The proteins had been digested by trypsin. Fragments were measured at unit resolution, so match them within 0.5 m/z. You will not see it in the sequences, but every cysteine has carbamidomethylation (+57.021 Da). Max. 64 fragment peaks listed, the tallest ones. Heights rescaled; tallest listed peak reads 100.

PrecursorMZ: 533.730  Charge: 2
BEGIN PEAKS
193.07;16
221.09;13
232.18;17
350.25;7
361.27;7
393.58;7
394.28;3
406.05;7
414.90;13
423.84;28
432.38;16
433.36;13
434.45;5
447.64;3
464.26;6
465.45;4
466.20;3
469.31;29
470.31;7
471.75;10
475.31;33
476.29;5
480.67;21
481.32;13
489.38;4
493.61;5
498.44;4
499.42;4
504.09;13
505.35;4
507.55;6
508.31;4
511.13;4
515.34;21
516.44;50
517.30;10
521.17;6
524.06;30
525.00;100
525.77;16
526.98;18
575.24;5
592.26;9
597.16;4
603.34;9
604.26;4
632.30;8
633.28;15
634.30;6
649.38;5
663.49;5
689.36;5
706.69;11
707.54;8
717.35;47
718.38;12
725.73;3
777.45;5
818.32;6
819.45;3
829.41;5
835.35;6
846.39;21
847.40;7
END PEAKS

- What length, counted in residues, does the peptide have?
  Length: 9 residues.

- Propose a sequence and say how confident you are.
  {"GYENQNEGR": "99%"}

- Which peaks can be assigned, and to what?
  193.07: a2
221.09: b2
232.18: y2
350.25: b3
361.27: y3
414.90: y7-H2O++
423.84: y7++
464.26: b4
475.31: y4
476.29: y4 isotope
525.00: p-H2O++
575.24: b5-NH3
592.26: b5
603.34: y5
604.26: y5 isotope
689.36: b6-NH3
717.35: y6
718.38: y6 isotope
818.32: b7-NH3
819.45: b7-NH3 isotope
829.41: y7-NH3
835.35: b7
846.39: y7
847.40: y7 isotope

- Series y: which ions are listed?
  y2, y3, y4, y5, y6 and y7.

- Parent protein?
  VWFD domain-containing protein (A0A8W8J1J2), residues 399 to 407; it is shared, with other genes numbering 2.

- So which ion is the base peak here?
  That peak, m/z 525.00, is p-H2O++: the whole peptide after loss of water.

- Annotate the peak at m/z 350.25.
  m/z 350.25 is assigned as b3, that is, the first 3 residues (GYE), charge 1+.